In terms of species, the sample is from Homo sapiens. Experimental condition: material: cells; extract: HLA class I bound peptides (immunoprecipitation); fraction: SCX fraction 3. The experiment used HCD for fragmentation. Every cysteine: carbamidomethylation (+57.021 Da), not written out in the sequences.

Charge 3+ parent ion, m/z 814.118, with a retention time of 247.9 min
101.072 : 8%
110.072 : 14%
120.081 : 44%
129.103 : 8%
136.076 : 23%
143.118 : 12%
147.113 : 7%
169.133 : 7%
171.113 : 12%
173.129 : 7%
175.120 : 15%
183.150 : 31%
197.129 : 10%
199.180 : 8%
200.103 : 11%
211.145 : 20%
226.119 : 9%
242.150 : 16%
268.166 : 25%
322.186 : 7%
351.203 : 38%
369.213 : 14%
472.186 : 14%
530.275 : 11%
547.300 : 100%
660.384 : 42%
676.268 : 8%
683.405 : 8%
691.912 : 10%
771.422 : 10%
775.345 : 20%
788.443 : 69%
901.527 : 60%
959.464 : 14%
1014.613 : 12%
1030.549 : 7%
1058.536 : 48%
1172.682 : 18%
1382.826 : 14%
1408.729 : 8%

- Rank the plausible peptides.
  * LGLPMGADGFVPLGTLLQLPQFR - very strong

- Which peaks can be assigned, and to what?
  - Imm-Q, 101.072
- Imm-F, 120.081
- a(2)+, 143.118
- internal-VP-CO, 169.133
- b(2)+, 171.113
- y(1)+, 175.120
- internal-LP-CO, 183.150
- internal-VP, 197.129
- internal-LP, 211.145
- internal-PQ, 226.119
- internal-LQ, 242.150
- internal-GLP, 268.166
- y(2)+, 322.186
- internal-PLGT, 369.213
- internal-PMGAD, 472.186
- y(4)-NH3+, 530.275
- y(4)+, 547.300
- y(5)+, 660.384
- y(12)-NH3++, 683.405
- y(12)++, 691.912
- y(6)-NH3+, 771.422
- y(6)+, 788.443
- y(7)+, 901.527
- b(10)+, 959.464
- y(8)+, 1014.613
- y(19)++, 1030.549
- b(11)+, 1058.536
- y(10)+, 1172.682
- y(12)+, 1382.826
- b(15)-H2O+, 1408.729

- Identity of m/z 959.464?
  What appears at m/z 959.464 is b(10)+, namely the first 10 residues (LGLPMGADGF), charge 1+.

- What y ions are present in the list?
  y1, y2, y4, y5, y6, y7, y8, y10, y12 and y19.

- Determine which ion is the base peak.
  The peak at m/z 547.300 belongs to y(4)+, i.e. the last 4 residues (PQFR), charge 1+.

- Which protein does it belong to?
  tRNA 2'-phosphotransferase 1 (TRPT1, Q86TN4), residues 46 to 68.